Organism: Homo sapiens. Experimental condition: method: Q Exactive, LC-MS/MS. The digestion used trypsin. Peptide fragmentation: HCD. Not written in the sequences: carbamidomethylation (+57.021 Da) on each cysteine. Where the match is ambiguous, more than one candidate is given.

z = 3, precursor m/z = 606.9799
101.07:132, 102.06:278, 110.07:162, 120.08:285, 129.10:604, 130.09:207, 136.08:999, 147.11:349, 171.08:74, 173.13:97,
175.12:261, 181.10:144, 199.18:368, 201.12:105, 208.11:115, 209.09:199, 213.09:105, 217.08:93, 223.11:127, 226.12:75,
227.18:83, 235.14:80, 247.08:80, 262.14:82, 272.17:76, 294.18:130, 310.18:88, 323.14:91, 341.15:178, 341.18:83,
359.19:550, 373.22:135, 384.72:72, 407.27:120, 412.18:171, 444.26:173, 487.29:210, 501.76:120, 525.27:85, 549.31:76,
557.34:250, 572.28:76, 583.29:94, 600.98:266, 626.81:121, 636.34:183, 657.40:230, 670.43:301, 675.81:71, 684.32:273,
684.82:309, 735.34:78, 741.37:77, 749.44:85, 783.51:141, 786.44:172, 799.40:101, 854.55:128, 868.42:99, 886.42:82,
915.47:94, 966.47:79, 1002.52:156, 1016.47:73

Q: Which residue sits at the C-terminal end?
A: Lysine (K).

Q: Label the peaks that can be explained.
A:
147.11,y1+ +K
262.14,y2+ +D
359.19,y3+ +P
487.29,y4+ +K
657.40,y6+ +GL
786.44,y7+ +E
1002.52,y9+ +SE
501.76,y9++
583.29,y10++ +Y
626.81,y11++ +S
684.32,y12++ +D
226.12,b2+ +QP
129.10,y1-H2O+
130.09,y1-NH3+
341.18,y3-H2O+
235.14,y4-H2O++
384.72,y7-H2O++
675.81,y12-NH3++
208.11,b2-H2O+
209.09,b2-NH3+
549.31,b5-H2O+
636.34,b6-H2O+
799.40,b7-H2O+
886.42,b8-H2O+
1016.47,b9-NH3+
101.07,a1+
600.98,parent-H2O+++
199.18,int LI-CO
213.09,int PD
217.08,int SE
227.18,int LI
102.06,Imm-E
136.08,Imm-Y
684.82,y12++ isotope

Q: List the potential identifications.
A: {"QPLIDSYSEEGLKPDK": "near certain"}

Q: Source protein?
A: Phosphatidylcholine translocator ABCB4 (ABCB4, P21439), residues 1014 to 1029.